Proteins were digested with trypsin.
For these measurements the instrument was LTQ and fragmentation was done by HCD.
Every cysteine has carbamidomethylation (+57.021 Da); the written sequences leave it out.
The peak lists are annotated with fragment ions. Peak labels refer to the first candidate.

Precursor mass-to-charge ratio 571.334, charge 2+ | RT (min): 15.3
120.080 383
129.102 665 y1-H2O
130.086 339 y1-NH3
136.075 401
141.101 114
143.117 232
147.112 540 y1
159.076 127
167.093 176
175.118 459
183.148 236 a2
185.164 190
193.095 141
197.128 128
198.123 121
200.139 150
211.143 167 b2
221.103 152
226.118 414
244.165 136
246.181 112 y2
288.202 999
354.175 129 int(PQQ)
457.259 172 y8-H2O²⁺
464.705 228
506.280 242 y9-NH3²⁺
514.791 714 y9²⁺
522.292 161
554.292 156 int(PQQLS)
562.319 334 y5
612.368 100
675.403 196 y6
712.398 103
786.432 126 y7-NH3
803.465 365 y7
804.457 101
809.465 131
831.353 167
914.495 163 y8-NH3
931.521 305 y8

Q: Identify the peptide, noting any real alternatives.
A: LPQQLSQTVK - firm

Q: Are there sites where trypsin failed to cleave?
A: Zero missed sites.

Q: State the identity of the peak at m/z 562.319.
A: Peak m/z 562.319 -> y5: the last 5 residues (SQTVK), charge 1+.